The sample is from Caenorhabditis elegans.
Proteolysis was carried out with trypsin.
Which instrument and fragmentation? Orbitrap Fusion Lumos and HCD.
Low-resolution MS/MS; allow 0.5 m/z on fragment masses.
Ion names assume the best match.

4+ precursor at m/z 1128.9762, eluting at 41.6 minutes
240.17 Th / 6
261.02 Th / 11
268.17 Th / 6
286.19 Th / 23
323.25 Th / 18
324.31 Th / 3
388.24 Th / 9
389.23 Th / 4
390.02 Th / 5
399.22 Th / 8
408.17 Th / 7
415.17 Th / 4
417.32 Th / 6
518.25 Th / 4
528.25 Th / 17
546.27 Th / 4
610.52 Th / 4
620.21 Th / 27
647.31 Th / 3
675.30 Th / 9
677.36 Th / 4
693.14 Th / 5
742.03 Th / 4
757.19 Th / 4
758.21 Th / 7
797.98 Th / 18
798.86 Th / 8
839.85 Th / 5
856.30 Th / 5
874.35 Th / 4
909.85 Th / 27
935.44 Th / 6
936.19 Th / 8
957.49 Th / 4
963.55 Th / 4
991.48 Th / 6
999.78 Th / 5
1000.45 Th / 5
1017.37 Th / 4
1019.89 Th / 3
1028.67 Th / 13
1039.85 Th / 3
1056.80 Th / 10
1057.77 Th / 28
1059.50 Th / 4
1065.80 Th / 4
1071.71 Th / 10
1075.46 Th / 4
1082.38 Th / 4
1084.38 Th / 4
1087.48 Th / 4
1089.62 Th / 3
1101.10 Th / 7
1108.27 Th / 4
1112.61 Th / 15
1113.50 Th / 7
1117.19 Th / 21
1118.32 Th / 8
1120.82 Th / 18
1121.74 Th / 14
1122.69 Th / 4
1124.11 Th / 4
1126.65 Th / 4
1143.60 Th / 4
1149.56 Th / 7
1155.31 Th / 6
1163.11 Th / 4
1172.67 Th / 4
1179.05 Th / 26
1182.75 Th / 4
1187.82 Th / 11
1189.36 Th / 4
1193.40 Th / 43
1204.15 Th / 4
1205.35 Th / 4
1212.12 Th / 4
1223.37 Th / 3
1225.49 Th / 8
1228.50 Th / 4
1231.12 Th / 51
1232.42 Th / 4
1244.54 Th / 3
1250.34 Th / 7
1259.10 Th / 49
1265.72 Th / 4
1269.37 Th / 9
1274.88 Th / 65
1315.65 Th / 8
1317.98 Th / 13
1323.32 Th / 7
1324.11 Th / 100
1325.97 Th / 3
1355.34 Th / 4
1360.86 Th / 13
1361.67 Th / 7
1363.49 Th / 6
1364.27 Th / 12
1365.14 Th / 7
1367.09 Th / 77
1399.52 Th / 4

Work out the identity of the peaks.
b3-18 268.17, b3 286.19, y3 388.24, b4-18 399.22, b4 417.32, b5-18 528.25, b5 546.27, y6 647.31, b6-18 675.30, y14^2 797.98, y18^2 1028.67, y19^2 1056.80, y29^3 1117.19, y20^2 1120.82, b12 1399.52

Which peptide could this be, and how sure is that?
EGVMEFMLNNHPLDC[+57.0215]PIC[+57.0215]DQGGEC[+57.0215]DLQDQAMNFGSDRGR (confidence 99%)

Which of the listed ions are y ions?
y3, y6, y14, y18, y19, y20 and y29.

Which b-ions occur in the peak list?
b3, b4, b5 and b12.

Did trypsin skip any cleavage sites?
1 in total, after R37.